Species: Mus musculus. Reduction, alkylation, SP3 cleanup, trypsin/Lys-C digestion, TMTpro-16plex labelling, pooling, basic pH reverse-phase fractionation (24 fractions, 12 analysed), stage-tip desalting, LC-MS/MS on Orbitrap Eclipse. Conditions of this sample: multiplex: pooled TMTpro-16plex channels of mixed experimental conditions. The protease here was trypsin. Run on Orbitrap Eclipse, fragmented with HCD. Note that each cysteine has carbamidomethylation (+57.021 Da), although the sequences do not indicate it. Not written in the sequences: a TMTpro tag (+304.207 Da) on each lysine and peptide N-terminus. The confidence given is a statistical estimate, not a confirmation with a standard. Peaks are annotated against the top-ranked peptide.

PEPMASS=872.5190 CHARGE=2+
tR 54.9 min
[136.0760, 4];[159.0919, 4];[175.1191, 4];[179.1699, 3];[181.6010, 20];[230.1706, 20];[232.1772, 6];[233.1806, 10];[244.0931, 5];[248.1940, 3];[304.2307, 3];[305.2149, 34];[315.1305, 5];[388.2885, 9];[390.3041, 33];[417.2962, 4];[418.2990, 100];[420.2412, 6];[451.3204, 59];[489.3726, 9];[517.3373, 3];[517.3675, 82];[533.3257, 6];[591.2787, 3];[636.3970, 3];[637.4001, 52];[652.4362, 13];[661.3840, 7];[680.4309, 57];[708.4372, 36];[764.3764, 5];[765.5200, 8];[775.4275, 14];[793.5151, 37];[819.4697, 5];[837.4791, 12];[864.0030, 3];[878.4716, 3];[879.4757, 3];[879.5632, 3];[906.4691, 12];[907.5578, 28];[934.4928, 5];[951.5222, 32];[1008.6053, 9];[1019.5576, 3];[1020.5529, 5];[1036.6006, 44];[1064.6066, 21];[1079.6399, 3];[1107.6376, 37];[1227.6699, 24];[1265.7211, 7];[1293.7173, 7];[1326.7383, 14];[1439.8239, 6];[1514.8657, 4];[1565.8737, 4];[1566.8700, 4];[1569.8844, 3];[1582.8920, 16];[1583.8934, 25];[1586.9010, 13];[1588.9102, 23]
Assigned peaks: 451.3204 y1, 637.4001 y2, 708.4372 y3, 837.4791 y4, 951.5222 y5, 1064.6066 y6, 1227.6699 y7, 1326.7383 y8, 418.2990 b1, 517.3675 b2, 680.4309 b3, 793.5151 b4, 907.5578 b5, 1036.6006 b6, 1107.6376 b7, 1293.7173 b8, 819.4697 y4-H2O, 934.4928 y5-NH3, 390.3041 a1, 489.3726 a2, 652.4362 a3, 765.5200 a4, 879.5632 a5, 1008.6053 a6, 1079.6399 a7, 1265.7211 a8, 864.0030 precursor-NH3²⁺, 244.0931 internal-NE, 315.1305 internal-NEA, 136.0760 imm(Y), 159.0919 imm(W), 305.2149 whole tag
Suggested sequence: LVYLNEAWK
How sure: near certain
Could also be: n/a
Modified residues: only the fixed ones
Chemical formula: C71[13C]14H132N14[15N]4O20
Precursor error: +1.0 ppm
Bond coverage: 8 of 8
Protein's organism: Mus musculus